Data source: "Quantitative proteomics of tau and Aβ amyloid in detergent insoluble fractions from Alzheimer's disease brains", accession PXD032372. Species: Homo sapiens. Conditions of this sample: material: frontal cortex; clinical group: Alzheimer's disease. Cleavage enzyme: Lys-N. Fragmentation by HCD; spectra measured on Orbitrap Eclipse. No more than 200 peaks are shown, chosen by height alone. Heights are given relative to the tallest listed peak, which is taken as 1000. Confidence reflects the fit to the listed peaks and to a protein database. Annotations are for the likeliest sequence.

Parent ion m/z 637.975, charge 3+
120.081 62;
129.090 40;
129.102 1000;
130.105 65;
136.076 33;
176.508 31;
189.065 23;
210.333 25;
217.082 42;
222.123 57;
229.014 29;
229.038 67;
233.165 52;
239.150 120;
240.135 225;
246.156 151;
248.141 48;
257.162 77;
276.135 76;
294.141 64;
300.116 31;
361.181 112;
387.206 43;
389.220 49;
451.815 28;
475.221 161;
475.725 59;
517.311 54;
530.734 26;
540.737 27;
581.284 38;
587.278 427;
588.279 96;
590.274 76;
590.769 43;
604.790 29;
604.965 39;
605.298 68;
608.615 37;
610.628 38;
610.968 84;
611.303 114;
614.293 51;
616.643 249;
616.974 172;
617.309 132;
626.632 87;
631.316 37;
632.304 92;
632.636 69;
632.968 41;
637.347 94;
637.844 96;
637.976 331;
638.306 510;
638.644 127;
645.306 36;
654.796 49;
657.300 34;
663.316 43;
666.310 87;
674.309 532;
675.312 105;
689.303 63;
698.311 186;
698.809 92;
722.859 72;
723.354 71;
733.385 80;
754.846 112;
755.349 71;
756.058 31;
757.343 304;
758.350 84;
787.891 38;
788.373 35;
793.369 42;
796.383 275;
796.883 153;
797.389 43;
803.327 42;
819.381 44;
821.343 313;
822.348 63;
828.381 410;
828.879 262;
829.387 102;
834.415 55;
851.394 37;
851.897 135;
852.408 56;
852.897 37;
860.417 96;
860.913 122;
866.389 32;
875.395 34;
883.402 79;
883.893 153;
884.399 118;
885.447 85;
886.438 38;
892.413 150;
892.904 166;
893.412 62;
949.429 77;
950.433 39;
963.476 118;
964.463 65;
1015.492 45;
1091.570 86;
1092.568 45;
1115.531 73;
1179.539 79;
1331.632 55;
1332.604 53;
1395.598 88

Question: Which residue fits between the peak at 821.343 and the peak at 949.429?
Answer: The separation is 128.086, consistent with lysine (K) at residue mass 128.095.

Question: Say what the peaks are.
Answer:
y2 +RA	246.156
y3 +D	361.181
y5 +PE	587.278
y5++	294.141
y6 +S	674.309
y7 +M[+15.9949]	821.343
y8 +K	949.429
y8++	475.221
y10 +TE	1179.539
y10++	590.274
y11++ +E	654.796
y12 +S	1395.598
y12++	698.311
y13++ +L	754.846
y14++ +F	828.381
y15++ +Q	892.413
b2 +KQ	257.162
b4 +FL	517.311
b6 +SE	733.385
b8 +TE	963.476
b9 +K	1091.570
b11++ +M[+15.9949]S	663.316
y7-CH4SO	757.343
y7-H2O	803.327
y9-H2O++	530.734
y10-CH4SO	1115.531
y12-CH4SO++	666.310
y12-H2O++	689.303
y14-CH4SO++	796.383
y14-H2O++	819.381
y15-CH4SO++	860.417
y15-H2O++	883.402
y15-NH3++	883.893
b2-H2O	239.150
b2-NH3	240.135
b2-H2O++	120.081
b3-NH3	387.206
b10-NH3++	611.303
p-CH4SO+++	616.643
p-NH3+++	632.304
p+++	637.976
internal-SE	217.082
internal-QF-CO	248.141
internal-QF	276.135
internal-QFL	389.220
y8++ 13C	475.725
y5 13C	588.279
p-CH4SO+++ 13C	616.974
p-CH4SO+++ 13C2	617.309
p-NH3+++ 13C	632.636
p-NH3+++ 13C2	632.968
p+++ 13C	638.306
p+++ 13C2	638.644
y6 13C	675.312
y12++ 13C	698.809
y13++ 13C	755.349
y7-CH4SO 13C	758.350
y14-CH4SO++ 13C	796.883
y14-CH4SO++ 13C2	797.389
y7 13C	822.348
y14++ 13C	828.879
y14++ 13C2	829.387
y15-CH4SO++ 13C	860.913
y15-NH3++ 13C	884.399
y8 13C	950.433
b9 13C	1092.568

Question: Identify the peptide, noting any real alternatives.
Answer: KQFLSETEKM[+15.9949]SPEDRA
Certainty: secure

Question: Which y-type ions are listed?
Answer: y2, y3, y5, y6, y7, y8, y10, y11, y12, y13, y14 and y15.

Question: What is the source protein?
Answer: Ubiquitin carboxyl-terminal hydrolase isozyme L1 (UCHL1, P09936), residues 115 to 130.

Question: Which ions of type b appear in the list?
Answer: b2, b4, b6, b8, b9 and b11.

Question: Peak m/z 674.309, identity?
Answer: m/z: 674.309 | Ion: y6 | Description: the last 6 residues (SPEDRA), charge 1+